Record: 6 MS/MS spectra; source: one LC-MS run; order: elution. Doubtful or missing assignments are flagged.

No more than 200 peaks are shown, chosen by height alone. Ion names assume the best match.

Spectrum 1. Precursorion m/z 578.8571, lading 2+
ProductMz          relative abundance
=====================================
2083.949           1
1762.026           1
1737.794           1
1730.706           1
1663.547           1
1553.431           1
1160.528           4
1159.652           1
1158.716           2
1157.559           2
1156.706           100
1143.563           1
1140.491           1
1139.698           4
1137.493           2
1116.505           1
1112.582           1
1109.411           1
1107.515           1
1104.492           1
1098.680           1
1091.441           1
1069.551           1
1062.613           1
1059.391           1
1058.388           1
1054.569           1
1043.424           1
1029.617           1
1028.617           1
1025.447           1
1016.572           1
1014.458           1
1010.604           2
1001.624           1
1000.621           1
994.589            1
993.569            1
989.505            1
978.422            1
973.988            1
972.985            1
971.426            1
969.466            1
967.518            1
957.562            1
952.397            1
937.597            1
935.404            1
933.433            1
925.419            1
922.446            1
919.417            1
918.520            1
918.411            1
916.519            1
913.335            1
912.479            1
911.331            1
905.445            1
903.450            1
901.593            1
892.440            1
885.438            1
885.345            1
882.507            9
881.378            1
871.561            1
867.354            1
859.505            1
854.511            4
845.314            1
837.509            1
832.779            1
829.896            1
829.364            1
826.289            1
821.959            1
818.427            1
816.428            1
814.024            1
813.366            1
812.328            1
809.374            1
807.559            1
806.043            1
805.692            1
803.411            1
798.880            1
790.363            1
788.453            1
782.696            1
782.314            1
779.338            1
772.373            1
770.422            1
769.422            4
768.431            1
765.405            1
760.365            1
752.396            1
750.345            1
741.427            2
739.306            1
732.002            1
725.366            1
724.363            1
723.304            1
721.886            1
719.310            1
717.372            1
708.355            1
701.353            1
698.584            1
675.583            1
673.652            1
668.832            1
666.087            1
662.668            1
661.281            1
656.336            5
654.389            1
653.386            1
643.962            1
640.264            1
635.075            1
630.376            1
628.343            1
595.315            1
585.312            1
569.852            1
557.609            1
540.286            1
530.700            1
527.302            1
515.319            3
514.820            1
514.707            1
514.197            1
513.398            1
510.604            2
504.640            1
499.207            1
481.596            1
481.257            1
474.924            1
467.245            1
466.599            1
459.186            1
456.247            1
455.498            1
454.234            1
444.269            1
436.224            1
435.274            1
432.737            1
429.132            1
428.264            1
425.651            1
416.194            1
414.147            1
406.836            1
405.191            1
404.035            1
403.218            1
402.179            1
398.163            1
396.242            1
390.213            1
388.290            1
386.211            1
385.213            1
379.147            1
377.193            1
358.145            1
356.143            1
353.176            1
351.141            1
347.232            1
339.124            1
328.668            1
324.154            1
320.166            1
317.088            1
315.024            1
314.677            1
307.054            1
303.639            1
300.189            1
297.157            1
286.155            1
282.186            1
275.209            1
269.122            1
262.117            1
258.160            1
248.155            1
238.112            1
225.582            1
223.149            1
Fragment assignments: 1156.706 -> p | 882.507 -> b8 | 656.336 -> b6 | 769.422 -> b7 | 854.511 -> a8 | 1010.604 -> b9 | 741.427 -> a7 | 770.422 -> b7+i | 527.302 -> b5 | 569.852 -> p-H2O²⁺ | 385.213 -> b7²⁺ | 871.561 -> y8 | 388.290 -> y3 | 752.396 -> b7-NH3 | 275.209 -> y2 | 628.343 -> a6 | 258.160 -> a2 | 1000.621 -> y9 | 328.668 -> b6²⁺ | 286.155 -> b2 | 1001.624 -> y9+i | 993.569 -> b9-NH3 | 269.122 -> b2-NH3
Candidates:
- RQ(+0.98)GALELIKK (80%)

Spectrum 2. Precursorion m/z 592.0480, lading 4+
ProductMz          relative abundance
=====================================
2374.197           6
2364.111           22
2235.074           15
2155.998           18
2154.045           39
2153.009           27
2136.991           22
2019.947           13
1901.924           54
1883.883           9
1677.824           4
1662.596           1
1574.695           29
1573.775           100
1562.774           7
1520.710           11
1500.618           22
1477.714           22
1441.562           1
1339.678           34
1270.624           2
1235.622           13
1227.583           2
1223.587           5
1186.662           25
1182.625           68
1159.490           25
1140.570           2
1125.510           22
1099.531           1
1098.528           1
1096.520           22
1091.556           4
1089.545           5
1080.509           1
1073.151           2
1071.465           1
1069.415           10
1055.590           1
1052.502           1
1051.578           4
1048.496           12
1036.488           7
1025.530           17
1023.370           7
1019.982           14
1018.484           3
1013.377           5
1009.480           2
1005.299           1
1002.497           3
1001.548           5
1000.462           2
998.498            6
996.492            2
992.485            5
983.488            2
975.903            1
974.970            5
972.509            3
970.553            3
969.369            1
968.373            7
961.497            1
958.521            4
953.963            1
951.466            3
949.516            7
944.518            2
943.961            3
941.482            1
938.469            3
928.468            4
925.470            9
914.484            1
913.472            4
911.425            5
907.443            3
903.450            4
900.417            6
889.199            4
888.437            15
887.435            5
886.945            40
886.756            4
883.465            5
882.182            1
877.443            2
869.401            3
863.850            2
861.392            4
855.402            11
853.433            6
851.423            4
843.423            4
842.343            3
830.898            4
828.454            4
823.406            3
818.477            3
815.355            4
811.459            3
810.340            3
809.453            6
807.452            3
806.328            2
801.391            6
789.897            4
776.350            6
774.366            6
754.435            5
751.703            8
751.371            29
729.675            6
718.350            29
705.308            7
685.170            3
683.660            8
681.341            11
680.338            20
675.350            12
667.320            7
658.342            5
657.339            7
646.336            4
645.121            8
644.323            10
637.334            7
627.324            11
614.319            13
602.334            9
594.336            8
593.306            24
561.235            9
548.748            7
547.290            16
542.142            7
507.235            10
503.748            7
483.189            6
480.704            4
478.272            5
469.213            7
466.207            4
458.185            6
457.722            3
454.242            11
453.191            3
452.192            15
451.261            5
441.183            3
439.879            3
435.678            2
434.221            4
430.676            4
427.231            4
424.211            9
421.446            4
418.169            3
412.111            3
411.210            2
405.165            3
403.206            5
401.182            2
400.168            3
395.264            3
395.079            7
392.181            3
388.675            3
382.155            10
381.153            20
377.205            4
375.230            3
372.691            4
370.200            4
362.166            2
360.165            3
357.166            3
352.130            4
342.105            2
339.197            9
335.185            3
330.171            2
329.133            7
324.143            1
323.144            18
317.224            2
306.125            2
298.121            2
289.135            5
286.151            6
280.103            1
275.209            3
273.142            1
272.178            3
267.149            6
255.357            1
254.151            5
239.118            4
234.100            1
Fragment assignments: 1573.775 -> y13 | 1901.924 -> y16 | 886.945 -> y15²⁺ | 1339.678 -> y11 | 718.350 -> y19³⁺ | 751.371 -> y20³⁺ | 2153.009 -> y19 | 1096.520 -> y9 | 381.153 -> int GGHE | 680.338 -> y17³⁺ | 2235.074 -> y20-NH3 | 1019.982 -> y17²⁺ | 1235.622 -> y10-NH3 | 1048.496 -> y18²⁺ | 675.350 -> b13-NH3²⁺ | 382.155 -> int GGHE+i | 1883.883 -> y16-H2O | 751.703 -> y20³⁺+i | 289.135 -> y2-NH3 | 403.206 -> int MASL | 646.336 -> b7-H2O | 830.898 -> b15²⁺ | 434.221 -> y3 | 851.423 -> y14²⁺ | 466.207 -> int HEAQ | 951.466 -> y16²⁺ | 1009.480 -> b10-NH3
Candidates:
- IVGGHEAQPHSRPYMASLQMR (70%)

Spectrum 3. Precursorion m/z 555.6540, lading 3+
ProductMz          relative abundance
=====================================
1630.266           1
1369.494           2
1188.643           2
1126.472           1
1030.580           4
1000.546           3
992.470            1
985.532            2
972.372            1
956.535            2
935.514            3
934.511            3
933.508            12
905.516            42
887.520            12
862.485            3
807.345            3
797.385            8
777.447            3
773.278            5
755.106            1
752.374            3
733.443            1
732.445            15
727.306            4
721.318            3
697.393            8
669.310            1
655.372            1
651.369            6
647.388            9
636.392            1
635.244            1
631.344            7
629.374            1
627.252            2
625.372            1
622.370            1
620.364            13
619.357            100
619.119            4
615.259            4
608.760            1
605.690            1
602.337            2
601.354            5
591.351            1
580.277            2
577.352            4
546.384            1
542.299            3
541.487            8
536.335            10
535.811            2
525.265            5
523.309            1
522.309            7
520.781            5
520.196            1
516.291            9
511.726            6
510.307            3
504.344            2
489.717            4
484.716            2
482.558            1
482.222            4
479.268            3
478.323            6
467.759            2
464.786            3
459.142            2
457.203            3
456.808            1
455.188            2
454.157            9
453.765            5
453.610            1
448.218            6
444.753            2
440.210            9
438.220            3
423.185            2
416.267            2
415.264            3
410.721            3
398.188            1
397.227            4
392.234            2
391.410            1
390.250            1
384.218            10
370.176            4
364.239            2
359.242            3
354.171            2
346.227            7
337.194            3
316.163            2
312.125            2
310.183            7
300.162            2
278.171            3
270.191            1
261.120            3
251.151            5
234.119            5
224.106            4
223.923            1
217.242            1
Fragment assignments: 619.357 -> y5 | 732.445 -> y6 | 620.364 -> y5+i | 933.508 -> b9 | 647.388 -> b6-H2O | 522.309 -> y4 | 310.183 -> y5²⁺ | 346.227 -> b3-H2O | 651.369 -> y12²⁺ | 251.151 -> b2 | 370.176 -> int TQS(-18.01)A | 397.227 -> b7²⁺ | 1000.546 -> y9 | 359.242 -> y3 | 542.299 -> y10-H2O²⁺ | 934.511 -> b9+i | 935.514 -> b9+2i | 862.485 -> b8 | 364.239 -> b3 | 602.337 -> y5-NH3 | 1188.643 -> y11 | 733.443 -> y6+i | 523.309 -> y4+i
Candidates:
- IHLISTQS(-18.01)AIPYALR (50%)
- IHLIST(-18.01)QSAIPYALR (20%)
- IHLIS(-18.01)TQSAIPYALR (20%)
Localization is not certain.

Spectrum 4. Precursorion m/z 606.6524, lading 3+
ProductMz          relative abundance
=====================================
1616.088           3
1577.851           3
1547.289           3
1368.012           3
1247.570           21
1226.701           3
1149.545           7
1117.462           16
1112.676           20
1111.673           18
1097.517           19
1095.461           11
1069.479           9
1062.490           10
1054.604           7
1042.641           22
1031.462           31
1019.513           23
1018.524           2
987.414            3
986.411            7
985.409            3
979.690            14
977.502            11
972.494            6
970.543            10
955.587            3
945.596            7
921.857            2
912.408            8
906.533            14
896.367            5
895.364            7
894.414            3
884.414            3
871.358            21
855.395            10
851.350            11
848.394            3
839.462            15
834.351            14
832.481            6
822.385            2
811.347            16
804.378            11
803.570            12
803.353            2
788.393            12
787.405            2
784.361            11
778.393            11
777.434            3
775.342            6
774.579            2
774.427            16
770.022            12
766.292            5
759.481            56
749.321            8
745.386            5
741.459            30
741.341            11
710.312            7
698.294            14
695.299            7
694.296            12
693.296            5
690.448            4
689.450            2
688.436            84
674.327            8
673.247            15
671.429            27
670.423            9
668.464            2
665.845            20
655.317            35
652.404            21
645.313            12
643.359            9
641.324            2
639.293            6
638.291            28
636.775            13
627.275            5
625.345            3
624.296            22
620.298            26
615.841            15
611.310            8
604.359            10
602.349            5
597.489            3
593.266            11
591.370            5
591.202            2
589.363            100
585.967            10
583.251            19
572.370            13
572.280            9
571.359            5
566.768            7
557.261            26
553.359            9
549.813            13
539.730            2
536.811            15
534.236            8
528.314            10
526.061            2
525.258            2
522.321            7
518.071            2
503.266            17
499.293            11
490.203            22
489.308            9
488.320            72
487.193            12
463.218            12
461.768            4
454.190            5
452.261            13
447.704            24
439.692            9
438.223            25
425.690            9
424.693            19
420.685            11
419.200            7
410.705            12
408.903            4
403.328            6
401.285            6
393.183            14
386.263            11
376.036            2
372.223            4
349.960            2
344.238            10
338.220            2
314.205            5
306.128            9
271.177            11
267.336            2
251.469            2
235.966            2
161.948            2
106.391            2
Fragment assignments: 589.363 -> y5 | 688.436 -> y6 | 488.320 -> y4 | 759.481 -> y7 | 741.459 -> y7-H2O | 811.347 -> b8 | 906.533 -> y8 | 271.177 -> y2-NH3 | 670.423 -> y6-H2O | 912.408 -> b9 | 534.236 -> b5-H2O | 895.364 -> b9-NH3 | 710.312 -> b7 | 401.285 -> y3 | 314.205 -> int SIL | 896.367 -> b9-NH3+i | 571.359 -> y5-H2O | 693.296 -> b7-NH3 | 625.345 -> y12-NH3²⁺ | 894.414 -> b9-H2O | 884.414 -> a9
Candidates:
- QEPS(-18.01)QGTTTFAVTSILR (30%)
- QE(-18.01)PSQGTTTFAVTSILR (20%)
- QEPSQGTTT(-18.01)FAVTSILR (15%)
- QEPSQGTT(-18.01)TFAVTSILR (10%)
Localization is not certain.

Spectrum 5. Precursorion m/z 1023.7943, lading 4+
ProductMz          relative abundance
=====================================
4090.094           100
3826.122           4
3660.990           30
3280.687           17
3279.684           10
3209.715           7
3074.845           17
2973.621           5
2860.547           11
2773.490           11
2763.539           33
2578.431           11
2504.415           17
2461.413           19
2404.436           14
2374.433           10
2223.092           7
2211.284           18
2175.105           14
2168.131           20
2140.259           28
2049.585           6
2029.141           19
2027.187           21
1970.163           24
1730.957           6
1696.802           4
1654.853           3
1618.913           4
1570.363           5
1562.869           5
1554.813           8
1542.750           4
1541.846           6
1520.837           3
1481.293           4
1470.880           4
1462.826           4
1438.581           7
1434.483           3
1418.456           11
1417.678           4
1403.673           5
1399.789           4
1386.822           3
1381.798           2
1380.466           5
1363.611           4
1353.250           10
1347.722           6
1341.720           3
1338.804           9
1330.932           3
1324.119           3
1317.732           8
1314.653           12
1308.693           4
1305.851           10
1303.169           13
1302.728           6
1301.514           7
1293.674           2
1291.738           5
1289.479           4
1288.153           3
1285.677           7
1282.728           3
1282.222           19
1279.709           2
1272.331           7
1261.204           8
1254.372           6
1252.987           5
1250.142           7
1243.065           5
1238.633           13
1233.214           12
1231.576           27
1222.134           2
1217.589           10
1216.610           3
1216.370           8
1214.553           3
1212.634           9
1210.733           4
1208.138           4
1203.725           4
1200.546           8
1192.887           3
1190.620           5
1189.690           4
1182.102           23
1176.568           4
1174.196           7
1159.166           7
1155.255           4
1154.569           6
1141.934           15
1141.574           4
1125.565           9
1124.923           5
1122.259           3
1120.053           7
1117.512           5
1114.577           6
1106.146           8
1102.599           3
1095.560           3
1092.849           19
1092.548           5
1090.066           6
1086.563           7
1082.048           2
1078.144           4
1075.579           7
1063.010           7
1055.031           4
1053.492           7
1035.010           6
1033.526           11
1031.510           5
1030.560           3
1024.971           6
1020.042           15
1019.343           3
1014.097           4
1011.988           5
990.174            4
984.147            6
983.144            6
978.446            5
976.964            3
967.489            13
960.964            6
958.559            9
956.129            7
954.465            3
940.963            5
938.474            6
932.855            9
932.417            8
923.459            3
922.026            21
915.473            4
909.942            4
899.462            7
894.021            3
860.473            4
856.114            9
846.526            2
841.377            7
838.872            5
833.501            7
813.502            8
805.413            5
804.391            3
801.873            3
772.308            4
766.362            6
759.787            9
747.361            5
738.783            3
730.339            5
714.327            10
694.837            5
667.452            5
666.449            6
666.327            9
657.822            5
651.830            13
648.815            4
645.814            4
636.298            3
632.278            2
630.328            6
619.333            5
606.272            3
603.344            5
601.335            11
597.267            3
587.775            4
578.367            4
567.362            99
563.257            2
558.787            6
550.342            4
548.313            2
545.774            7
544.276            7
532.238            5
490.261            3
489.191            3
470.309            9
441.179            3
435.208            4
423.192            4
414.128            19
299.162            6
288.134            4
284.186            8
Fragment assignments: 567.362 -> y5 | 2140.259 -> y18 | 1231.576 -> b10 | 1182.102 -> b21²⁺ | 2027.187 -> y17 | 922.026 -> y15²⁺ | 2461.413 -> y21 | 2211.284 -> y19 | 3280.687 -> b28+i | 1238.633 -> b22²⁺ | 3279.684 -> b28 | 470.309 -> y4 | 1125.565 -> b20²⁺ | 813.502 -> y7 | 932.417 -> b16-H2O²⁺ | 1106.146 -> y19²⁺ | 284.186 -> y5²⁺ | 841.377 -> b7 | 1075.579 -> y9 | 730.339 -> b12²⁺ | 1190.620 -> y10 | 1117.512 -> b9 | 1014.097 -> y17²⁺ | 288.134 -> a2 | 550.342 -> y5-NH3 | 1214.553 -> b10-NH3 | 976.964 -> b17²⁺ | 954.465 -> b8 | 1293.674 -> b23-H2O²⁺
Candidates:
- WEDPGKQLYNVEATSYALLALLQLK(+57.02)DFDFVPPVVR (25%)
- WEDPGKQLYNVEATSYALLALLQLKD(+57.02)FDFVPPVVR (10%)
Localization is not certain.

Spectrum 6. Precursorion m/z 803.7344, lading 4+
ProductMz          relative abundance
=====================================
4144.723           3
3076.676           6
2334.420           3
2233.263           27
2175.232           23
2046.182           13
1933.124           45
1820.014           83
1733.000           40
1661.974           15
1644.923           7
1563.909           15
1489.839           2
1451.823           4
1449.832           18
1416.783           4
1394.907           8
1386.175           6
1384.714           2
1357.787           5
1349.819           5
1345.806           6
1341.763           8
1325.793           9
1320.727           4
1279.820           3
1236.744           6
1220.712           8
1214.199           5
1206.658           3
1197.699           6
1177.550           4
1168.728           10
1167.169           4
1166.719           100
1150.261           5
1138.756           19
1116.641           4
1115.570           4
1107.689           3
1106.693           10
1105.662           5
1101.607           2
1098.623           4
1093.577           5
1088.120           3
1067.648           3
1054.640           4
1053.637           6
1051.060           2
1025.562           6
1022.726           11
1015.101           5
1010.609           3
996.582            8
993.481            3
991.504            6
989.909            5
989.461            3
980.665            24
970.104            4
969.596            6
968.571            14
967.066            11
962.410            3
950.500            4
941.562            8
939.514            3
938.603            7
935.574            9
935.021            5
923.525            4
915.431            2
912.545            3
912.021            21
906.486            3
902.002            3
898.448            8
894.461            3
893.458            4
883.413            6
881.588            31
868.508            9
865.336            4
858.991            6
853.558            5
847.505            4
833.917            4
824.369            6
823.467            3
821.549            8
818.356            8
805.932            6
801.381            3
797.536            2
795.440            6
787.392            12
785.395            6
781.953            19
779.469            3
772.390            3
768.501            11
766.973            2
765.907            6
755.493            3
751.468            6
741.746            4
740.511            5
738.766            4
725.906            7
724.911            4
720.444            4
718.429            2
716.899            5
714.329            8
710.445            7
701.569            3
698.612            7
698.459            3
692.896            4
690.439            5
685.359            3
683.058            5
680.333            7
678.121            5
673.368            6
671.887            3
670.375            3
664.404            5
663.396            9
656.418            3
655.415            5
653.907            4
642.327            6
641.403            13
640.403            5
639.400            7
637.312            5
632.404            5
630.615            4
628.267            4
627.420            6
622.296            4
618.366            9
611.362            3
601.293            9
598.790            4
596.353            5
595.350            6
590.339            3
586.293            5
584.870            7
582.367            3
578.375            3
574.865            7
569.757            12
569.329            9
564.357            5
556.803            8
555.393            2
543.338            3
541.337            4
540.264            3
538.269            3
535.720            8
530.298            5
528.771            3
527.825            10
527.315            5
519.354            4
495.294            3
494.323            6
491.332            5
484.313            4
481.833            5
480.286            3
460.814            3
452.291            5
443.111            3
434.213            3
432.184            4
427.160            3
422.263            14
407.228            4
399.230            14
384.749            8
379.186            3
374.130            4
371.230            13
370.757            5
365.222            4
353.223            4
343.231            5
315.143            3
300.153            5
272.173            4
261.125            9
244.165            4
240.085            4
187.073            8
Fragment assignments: 1166.719 -> b11 | 1820.014 -> y17 | 1933.124 -> y18 | 1733.000 -> y16 | 881.588 -> b8 | 980.665 -> b9 | 2175.232 -> y20 | 781.953 -> y14²⁺ | 1449.832 -> y13 | 1661.974 -> y15 | 371.230 -> b3 | 2046.182 -> y19 | 967.066 -> y18²⁺ | 768.501 -> b7 | 935.574 -> y8 | 187.073 -> int GE | 384.749 -> b7²⁺ | 1644.923 -> y15-NH3 | 574.865 -> b11-H2O²⁺ | 751.468 -> b7-NH3 | 673.368 -> y12-NH3²⁺ | 595.350 -> y5 | 627.420 -> a6 | 1015.101 -> y19-NH3²⁺ | 655.415 -> b6 | 690.439 -> y6-H2O | 716.899 -> y13-NH3²⁺ | 481.833 -> b9-H2O²⁺ | 1105.662 -> y10 | 452.291 -> b4-H2O | 343.231 -> a3 | 740.511 -> a7 | 1214.199 -> y23-NH3²⁺ | 1116.641 -> y21²⁺ | 353.223 -> b3-H2O | 244.165 -> y2 | 1279.820 -> b12 | 902.002 -> y17-NH3²⁺ | 656.418 -> b6+i | 1088.120 -> y20²⁺ | 766.973 -> b15-H2O²⁺
Candidates:
- (+57.02)-ILSVKGLLVGEILSAVLSQEGINILTHLPK (75%)

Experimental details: The sample was taken from Homo sapiens. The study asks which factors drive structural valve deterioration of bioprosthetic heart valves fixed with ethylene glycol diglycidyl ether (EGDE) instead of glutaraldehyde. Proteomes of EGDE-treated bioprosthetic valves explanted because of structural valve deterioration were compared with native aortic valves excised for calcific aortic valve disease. Enzyme: trypsin. Mass spectrometer: maXis.